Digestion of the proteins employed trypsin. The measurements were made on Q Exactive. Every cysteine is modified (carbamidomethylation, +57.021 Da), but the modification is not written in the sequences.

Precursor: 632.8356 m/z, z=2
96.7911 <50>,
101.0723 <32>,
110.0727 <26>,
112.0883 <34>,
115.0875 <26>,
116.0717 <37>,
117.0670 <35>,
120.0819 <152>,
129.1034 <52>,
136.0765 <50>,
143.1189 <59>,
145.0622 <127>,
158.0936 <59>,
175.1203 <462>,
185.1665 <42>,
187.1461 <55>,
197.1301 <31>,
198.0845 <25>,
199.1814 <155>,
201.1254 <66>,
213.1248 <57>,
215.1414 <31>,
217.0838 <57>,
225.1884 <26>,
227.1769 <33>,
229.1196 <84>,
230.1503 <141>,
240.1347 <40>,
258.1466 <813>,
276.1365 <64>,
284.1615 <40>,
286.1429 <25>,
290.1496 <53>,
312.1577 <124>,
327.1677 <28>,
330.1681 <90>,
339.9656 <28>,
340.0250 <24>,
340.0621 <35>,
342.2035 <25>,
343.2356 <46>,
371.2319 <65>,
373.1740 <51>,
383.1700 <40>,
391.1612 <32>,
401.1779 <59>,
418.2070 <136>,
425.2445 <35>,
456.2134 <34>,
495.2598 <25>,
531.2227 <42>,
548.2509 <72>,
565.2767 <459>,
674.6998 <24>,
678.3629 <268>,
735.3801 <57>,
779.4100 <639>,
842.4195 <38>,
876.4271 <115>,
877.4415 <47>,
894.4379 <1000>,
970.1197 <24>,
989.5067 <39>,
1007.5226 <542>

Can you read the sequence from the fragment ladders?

The 2+ precursor ion, m/z 632.8356, has neutral mass 1263.657 Da.

The y-ion series, read from the C-terminus, with a start of 19.018 (water plus a proton):
y1 175.1203: +156.1025 = R
y2 290.1496: +115.0293 = D
y3 418.2070: +128.0574 = Q
y4 565.2767: +147.0697 = F
y5 678.3629: +113.0862 = L/I
y6 779.4100: +101.0471 = T
y7 894.4379: +115.0279 = D
y8 1007.5226: +113.0847 = L/I
Subtract the last y ion from the whole peptide (MH+): 257.14 = possibly E + K, or R + T (order not shown)

b ions: N-terminus first, starting mass one proton (1.007):
b2 145.0622: +144.0549 = possibly G + S (order not shown)
b3 258.1466: +113.0844 = L/I
b4 371.2319: +113.0853 = L/I

What the steps support is [gap 144.0549]LLDTLFQDR; they leave the rest open. L is written for L/I.

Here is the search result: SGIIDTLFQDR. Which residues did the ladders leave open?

144.0549 = SG (calculated 144.053)
Whole peptide: calculated 1263.646 Da, measured 1263.657.

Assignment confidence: 99%
Annotated peaks: 894.4379 = y7; 258.1466 = b3; 779.4100 = y6; 1007.5226 = y8; 175.1203 = y1; 565.2767 = y4; 678.3629 = y5; 199.1814 = internal-II-CO; 120.0819 = F immonium; 230.1503 = a3; 418.2070 = y3; 145.0622 = b2; 312.1577 = internal-IDT-H2O; 876.4271 = y7-H2O; 330.1681 = internal-IDT; 229.1196 = internal-ID; 548.2509 = y4-NH3; 201.1254 = internal-ID-CO; 371.2319 = b4; 276.1365 = internal-FQ; 158.0936 = y1-NH3; 401.1779 = y3-NH3; 217.0838 = internal-DT; 187.1461 = internal-TL-CO; 290.1496 = y2; 343.2356 = a4; 240.1347 = b3-H2O; 989.5067 = y8-H2O; 117.0670 = a2; 112.0883 = R-NH3 immonium; 227.1769 = internal-II; 101.0723 = Q immonium; 391.1612 = internal-FQD; 215.1414 = internal-TL; 197.1301 = internal-TL-H2O; 342.2035 = internal-IID; 495.2598 = y8-H2O++